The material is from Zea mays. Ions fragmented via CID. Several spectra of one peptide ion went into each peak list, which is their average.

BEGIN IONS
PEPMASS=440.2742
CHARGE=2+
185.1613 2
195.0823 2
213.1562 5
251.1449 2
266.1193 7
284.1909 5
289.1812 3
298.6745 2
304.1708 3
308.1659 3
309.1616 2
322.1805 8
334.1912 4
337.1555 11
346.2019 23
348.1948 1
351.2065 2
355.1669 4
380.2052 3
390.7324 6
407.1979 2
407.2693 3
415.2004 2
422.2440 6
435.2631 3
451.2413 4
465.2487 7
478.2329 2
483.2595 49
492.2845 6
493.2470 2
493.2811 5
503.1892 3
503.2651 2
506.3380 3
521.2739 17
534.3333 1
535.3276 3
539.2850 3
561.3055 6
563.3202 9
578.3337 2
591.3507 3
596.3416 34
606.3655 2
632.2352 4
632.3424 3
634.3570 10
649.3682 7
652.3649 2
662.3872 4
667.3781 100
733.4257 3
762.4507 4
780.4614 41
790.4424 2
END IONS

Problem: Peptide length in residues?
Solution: Number of residues: 9.

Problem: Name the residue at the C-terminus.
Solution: Lysine (K)

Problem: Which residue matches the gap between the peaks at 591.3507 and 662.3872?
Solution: Observed 71.0365, residue mass 71.0371, matched to alanine (A).

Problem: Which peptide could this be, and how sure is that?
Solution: VLALHGAAK
Certainty: 99%

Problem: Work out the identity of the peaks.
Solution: y3 at 289.18 | y4 at 346.20 | y5 at 483.26 | y6 at 596.34 | y6++ at 298.67 | y7 at 667.38 | y7++ at 334.19 | y8 at 780.46 | y8++ at 390.73 | b2 at 213.16 | b3 at 284.19 | b5 at 534.33 | b6 at 591.35 | b7 at 662.39 | b8 at 733.43 | a2 at 185.16 | a5 at 506.34 | internal-HG at 195.08 | internal-LH at 251.14 | internal-HGA at 266.12 | internal-LHG at 308.17 | internal-ALH at 322.18 | internal-HGAA at 337.16 | internal-LALH at 435.26